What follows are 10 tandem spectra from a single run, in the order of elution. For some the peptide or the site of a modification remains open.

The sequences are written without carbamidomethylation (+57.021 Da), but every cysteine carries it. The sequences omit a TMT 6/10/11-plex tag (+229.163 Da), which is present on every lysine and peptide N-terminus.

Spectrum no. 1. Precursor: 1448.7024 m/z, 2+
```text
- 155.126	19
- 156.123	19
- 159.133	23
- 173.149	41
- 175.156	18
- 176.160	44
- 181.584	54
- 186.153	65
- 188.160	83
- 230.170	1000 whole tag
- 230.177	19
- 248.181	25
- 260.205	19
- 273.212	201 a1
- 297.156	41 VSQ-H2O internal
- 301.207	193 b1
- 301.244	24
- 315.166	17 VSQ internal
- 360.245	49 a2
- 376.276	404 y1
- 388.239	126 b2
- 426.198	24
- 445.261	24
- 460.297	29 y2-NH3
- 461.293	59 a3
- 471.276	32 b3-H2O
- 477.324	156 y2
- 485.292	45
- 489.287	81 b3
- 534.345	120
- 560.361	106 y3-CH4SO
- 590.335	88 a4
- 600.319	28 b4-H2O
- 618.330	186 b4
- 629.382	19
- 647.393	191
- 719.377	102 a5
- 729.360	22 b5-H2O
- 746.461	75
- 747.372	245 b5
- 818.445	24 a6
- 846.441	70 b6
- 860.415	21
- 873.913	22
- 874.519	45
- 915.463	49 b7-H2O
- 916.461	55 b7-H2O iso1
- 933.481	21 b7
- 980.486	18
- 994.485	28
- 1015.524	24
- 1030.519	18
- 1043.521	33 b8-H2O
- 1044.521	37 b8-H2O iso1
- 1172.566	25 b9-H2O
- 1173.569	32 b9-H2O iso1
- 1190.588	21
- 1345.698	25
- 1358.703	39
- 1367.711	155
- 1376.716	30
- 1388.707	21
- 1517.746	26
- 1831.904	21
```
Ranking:
1. ASTEEVSQERSENSIQVS[Phospho]M[Oxidation]TK as its M+2 isotope: 0.30
2. ASTEEVSQERS[Phospho]ENSIQVSM[Oxidation]TK as its M+2 isotope: 0.25
3. ASTEEVS[Phospho]QERSENSIQVSM[Oxidation]TK as its M+2 isotope: 0.20
4. ASTEEVSQERSENS[Phospho]IQVSM[Oxidation]TK as its M+2 isotope: 0.15

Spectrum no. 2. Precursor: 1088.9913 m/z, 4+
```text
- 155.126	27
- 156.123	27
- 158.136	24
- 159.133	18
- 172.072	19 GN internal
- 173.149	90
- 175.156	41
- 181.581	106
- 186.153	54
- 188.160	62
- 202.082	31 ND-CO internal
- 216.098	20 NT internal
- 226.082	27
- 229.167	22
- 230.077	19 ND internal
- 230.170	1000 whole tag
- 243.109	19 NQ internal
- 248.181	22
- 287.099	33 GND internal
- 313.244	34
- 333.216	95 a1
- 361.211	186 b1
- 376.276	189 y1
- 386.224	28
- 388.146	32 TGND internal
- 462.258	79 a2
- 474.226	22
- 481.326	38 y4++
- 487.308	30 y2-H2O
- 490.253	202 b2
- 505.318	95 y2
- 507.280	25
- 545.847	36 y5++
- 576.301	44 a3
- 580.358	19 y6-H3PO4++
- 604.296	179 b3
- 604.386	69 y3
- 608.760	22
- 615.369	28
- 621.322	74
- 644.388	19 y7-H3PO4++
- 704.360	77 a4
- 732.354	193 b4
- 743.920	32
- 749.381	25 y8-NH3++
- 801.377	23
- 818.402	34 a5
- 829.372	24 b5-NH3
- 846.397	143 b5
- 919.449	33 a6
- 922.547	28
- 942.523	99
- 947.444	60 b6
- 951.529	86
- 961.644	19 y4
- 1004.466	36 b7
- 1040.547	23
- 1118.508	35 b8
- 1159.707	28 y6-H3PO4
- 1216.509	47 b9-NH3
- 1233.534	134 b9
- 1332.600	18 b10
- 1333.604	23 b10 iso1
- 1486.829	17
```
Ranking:
1. MENQNTGNDVNS[Phospho]GNS[Phospho]ENAEKSEQS[Phospho]EKVEK: 0.40
2. MENQNTGNDVNS[Phospho]GNSENAEKS[Phospho]EQS[Phospho]EKVEK: 0.30
3. MENQNTGNDVNSGNS[Phospho]ENAEKS[Phospho]EQS[Phospho]EKVEK: 0.25

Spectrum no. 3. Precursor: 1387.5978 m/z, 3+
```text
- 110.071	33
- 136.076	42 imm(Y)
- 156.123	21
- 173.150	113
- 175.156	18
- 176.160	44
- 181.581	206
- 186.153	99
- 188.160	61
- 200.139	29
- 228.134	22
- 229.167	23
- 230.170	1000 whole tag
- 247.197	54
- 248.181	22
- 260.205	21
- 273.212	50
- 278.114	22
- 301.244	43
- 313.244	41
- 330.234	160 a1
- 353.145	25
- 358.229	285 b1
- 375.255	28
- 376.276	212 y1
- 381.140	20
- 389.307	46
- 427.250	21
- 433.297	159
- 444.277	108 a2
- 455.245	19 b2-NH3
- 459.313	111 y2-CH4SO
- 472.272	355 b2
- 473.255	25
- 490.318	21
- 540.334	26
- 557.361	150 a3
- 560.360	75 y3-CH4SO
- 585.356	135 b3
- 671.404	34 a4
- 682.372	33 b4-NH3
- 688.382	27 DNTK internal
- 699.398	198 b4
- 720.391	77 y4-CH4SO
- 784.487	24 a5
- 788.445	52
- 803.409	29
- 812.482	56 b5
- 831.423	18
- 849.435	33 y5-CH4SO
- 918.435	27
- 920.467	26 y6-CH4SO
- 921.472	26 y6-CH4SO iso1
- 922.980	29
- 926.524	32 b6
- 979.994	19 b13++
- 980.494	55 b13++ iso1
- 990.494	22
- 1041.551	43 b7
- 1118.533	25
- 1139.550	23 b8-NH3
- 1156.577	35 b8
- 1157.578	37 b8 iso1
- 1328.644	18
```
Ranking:
1. QNINLNDDNTKDDASNY[Phospho]NY[Phospho]EESAECTM[Oxidation]K as its M+1 isotope: 0.25
2. QNINLNDDNTKDDASNYNY[Phospho]EES[Phospho]AECTM[Oxidation]K as its M+1 isotope: 0.10
3. QNINLNDDNTKDDASNYNYEES[Phospho]AECT[Phospho]M[Oxidation]K as its M+1 isotope: 0.10
4. QNINLNDDNTKDDAS[Phospho]NYNYEES[Phospho]AECTM[Oxidation]K as its M+1 isotope: 0.10

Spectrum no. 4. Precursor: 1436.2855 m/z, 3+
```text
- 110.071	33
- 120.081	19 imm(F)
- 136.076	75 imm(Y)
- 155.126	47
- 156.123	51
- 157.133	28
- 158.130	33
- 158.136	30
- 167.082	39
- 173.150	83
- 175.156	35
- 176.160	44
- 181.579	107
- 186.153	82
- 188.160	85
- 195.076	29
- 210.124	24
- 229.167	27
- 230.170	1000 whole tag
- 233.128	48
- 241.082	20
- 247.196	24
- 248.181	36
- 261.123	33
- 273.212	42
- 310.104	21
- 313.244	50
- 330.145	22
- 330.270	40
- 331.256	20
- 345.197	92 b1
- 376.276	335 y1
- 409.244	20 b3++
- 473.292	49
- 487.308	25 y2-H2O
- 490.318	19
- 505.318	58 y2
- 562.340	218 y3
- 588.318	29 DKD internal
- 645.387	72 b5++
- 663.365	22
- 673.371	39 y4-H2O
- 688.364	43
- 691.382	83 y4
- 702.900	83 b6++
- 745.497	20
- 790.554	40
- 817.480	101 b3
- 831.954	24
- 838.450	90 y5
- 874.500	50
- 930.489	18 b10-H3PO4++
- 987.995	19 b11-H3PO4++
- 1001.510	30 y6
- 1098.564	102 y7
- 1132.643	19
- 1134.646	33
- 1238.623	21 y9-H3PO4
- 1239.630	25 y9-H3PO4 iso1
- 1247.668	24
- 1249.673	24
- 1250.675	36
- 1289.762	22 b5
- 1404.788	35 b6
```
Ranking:
1. DKDKDDEQS[Phospho]EDSNYDECEAS[Phospho]PYFEGEK as its M+1 isotope: 0.80
2. DKDKDDEQSEDS[Phospho]NYDECEAS[Phospho]PYFEGEK as its M+1 isotope: 0.05

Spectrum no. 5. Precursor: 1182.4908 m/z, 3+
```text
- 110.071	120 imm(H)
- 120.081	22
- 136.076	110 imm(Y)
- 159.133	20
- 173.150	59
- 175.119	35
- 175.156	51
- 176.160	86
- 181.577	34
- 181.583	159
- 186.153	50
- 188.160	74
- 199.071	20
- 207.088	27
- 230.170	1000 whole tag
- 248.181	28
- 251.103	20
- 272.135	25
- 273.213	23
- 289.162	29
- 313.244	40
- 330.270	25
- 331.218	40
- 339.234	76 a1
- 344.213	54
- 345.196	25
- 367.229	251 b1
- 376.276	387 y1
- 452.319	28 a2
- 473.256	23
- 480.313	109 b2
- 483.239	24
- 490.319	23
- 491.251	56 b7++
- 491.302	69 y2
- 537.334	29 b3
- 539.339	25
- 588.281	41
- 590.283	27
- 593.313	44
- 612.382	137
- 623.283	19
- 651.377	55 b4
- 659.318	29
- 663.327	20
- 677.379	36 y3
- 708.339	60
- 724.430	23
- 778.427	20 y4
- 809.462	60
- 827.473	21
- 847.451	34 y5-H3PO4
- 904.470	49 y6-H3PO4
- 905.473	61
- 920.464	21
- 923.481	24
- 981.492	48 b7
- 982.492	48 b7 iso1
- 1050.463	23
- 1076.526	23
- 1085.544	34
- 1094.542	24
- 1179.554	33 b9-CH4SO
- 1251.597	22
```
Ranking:
1. HIGNTNDM[Oxidation]DAIY[Phospho]NGPS[Phospho]DVSHGS[Phospho]TWDK: 0.30
2. HIGNTNDM[Oxidation]DAIY[Phospho]NGPSDVS[Phospho]HGS[Phospho]TWDK: 0.25
3. HIGNTNDM[Oxidation]DAIYNGPS[Phospho]DVS[Phospho]HGS[Phospho]TWDK: 0.25

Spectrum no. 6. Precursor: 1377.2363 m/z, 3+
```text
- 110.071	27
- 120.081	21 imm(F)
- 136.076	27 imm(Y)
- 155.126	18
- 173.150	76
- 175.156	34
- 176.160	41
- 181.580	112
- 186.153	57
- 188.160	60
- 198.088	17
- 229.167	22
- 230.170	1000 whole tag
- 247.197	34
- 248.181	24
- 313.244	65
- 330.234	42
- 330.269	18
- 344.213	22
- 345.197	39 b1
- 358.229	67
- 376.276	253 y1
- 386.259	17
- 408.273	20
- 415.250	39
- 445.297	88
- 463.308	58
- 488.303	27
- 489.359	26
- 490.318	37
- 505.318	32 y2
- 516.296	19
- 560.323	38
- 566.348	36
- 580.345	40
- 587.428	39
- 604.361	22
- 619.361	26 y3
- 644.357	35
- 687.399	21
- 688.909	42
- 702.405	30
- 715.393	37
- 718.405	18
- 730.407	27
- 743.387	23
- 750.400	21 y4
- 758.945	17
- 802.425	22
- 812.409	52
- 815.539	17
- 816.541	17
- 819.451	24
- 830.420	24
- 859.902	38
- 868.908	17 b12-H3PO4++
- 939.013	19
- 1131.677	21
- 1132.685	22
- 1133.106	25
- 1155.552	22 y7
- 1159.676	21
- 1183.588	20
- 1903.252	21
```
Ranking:
1. DNGKYS[Phospho]NSEDADM[Oxidation]VGY[Phospho]ES[Phospho]ANIEFEMNEK: 0.35
2. DNGKYSNS[Phospho]EDADM[Oxidation]VGY[Phospho]ES[Phospho]ANIEFEMNEK: 0.25
3. DNGKYS[Phospho]NS[Phospho]EDADM[Oxidation]VGYES[Phospho]ANIEFEMNEK: 0.05
4. DNGKY[Phospho]S[Phospho]NSEDADM[Oxidation]VGYES[Phospho]ANIEFEMNEK: 0.05

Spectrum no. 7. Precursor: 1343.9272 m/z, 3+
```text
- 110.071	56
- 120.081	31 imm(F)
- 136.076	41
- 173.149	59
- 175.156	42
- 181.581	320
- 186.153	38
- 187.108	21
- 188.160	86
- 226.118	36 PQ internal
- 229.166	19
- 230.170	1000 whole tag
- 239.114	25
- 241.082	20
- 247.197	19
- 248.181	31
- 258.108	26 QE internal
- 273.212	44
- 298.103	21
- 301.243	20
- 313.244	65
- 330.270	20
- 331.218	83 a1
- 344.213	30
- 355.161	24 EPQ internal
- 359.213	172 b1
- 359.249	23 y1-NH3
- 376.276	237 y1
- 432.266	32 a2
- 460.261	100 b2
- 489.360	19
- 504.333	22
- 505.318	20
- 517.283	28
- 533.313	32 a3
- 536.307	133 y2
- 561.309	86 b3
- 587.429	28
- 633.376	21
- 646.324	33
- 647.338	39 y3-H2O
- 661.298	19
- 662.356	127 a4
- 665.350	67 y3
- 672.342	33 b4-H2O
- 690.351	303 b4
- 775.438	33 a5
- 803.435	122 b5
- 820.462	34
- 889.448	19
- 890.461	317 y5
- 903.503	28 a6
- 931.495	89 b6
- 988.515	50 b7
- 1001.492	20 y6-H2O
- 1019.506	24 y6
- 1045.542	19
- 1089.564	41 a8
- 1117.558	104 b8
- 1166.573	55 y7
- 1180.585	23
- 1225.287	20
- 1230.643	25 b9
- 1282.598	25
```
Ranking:
1. ETTEIQGEIM[Oxidation]GET[Phospho]KS[Phospho]S[Phospho]IEADFEPQECK: 0.85
Share of listed intensity explained: 73%
Cleavages seen: 15 of 26

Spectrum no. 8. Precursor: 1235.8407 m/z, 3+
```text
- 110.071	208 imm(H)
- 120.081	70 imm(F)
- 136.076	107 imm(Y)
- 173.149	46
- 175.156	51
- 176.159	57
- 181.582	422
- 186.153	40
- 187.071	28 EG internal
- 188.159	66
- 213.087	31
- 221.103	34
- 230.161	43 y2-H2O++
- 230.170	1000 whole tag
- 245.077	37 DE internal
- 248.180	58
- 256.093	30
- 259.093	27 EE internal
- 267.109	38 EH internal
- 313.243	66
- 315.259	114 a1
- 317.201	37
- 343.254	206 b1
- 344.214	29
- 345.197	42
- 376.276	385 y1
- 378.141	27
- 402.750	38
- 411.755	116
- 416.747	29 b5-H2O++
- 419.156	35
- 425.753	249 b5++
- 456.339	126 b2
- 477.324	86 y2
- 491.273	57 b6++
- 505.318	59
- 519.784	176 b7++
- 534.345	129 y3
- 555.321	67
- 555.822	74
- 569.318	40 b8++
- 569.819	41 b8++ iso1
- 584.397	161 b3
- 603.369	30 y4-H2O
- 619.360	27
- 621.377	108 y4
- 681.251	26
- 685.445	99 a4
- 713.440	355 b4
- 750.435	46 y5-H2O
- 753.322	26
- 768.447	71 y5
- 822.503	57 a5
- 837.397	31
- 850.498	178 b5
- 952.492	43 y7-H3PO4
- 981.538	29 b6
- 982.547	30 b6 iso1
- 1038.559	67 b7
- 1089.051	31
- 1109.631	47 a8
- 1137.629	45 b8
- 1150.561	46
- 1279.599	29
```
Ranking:
1. IIQEHMGVYAS[Phospho]DFDEGEES[Phospho]ES[Phospho]DFSGTK: 0.55
2. IIQEHMGVY[Phospho]AS[Phospho]DFDEGEESES[Phospho]DFSGTK: 0.20
3. IIQEHMGVY[Phospho]ASDFDEGEES[Phospho]ES[Phospho]DFSGTK: 0.20

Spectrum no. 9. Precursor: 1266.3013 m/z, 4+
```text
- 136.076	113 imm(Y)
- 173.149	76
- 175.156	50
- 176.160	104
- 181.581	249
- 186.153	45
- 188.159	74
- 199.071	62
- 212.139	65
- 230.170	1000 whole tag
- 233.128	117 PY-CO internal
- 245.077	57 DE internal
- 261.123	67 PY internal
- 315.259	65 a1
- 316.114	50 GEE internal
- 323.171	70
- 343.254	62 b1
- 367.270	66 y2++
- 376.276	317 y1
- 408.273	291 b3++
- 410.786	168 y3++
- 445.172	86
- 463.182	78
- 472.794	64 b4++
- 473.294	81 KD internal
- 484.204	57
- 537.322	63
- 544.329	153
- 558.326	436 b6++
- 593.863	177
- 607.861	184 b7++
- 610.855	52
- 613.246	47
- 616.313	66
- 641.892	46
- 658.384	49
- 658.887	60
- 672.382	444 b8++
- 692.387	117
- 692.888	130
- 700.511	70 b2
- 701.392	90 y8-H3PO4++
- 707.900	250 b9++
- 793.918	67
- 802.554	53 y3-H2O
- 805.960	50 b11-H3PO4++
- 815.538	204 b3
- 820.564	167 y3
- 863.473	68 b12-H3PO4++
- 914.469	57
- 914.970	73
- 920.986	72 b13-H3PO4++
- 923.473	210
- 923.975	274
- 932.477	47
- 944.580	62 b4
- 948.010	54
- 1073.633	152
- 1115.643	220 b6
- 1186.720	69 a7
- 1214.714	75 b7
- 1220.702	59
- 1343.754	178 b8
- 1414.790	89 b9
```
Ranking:
1. LKDEGNVEALT[Phospho]DDGEEGS[Phospho]IDEADPYS[Phospho]DYFS[Phospho]SDSKK: 0.15
2. LKDEGNVEALT[Phospho]DDGEEGSIDEADPY[Phospho]S[Phospho]DYFS[Phospho]SDSKK: 0.10
3. LKDEGNVEALT[Phospho]DDGEEGS[Phospho]IDEADPYS[Phospho]DYFSS[Phospho]DSKK: 0.10
4. LKDEGNVEALT[Phospho]DDGEEGSIDEADPY[Phospho]S[Phospho]DYFSS[Phospho]DSKK: 0.10

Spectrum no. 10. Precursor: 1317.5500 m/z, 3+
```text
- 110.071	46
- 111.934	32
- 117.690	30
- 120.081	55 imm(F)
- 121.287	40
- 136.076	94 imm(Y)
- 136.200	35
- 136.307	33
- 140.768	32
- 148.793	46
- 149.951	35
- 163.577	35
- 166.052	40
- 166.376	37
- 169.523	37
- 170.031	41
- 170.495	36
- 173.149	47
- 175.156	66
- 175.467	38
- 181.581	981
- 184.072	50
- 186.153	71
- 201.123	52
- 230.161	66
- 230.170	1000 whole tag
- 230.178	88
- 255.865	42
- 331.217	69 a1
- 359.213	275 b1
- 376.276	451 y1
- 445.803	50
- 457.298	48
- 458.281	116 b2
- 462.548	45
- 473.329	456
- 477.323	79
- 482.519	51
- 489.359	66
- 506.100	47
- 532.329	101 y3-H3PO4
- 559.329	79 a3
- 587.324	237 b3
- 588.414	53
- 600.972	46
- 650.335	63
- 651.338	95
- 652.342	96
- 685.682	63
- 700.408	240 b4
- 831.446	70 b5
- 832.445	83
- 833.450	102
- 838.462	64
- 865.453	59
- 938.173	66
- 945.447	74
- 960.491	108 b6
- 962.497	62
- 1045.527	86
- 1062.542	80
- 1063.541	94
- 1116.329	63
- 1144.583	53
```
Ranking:
1. EVELMET[Phospho]IENLSDDIGSNNFSY[Phospho]DSNDSS[Phospho]K: 0.15
2. EVELMETIENLSDDIGSNNFSY[Phospho]DS[Phospho]NDSS[Phospho]K: 0.05
3. EVELMET[Phospho]IENLSDDIGSNNFSY[Phospho]DSNDS[Phospho]SK: 0.05
4. EVELMET[Phospho]IENLSDDIGSNNFSYDS[Phospho]NDSS[Phospho]K: 0.05

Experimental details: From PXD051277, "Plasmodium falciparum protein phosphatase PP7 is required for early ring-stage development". This sample is of Plasmodium falciparum 3D7 origin. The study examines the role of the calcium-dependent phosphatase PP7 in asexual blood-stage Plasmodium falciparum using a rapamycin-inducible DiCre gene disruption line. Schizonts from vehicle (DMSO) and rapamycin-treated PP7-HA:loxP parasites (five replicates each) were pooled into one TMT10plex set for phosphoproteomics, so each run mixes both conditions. The protease used was trypsin. Precursors were fragmented using HCD; instrument: Orbitrap Eclipse.